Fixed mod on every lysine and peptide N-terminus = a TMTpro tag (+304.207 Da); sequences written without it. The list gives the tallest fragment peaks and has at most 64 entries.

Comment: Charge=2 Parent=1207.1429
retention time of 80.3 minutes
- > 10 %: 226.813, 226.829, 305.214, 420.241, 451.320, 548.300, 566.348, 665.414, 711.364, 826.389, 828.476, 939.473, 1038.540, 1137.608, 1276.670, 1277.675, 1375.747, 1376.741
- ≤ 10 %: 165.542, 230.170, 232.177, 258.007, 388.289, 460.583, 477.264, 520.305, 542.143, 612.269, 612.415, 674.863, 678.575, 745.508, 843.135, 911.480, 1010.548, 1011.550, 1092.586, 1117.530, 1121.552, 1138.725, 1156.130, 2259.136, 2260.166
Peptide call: DGAYDLVVPSTYYVDK, secure, 99%
Molecular formula: C99[13C]14H171N19[15N]4O34
Calculated monoisotopic mass: 2412.2710 Da
Explained intensity: 77%
Bond coverage: 13 of 15
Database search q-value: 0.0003
Precursor neutral mass: 2412.271 Da
Residues whose order the peaks leave open: P9-S10, T11-Y12
Labelled peaks:
  451.320 y1
  566.348 y2
  665.414 y3
  828.476 y4
  1092.586 y6
  1276.670 y8
  1375.747 y9
  420.241 b1
  477.264 b2
  548.300 b3
  711.364 b4
  826.389 b5
  939.473 b6
  1038.540 b7
  1137.608 b8
  520.305 a3
  911.480 a6
  1010.548 a7
  612.269 internal PSTYY
  305.214 intact tag
  1277.675 y8+i

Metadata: The proteins had been digested by trypsin. Instrument of acquisition: Orbitrap Fusion Lumos.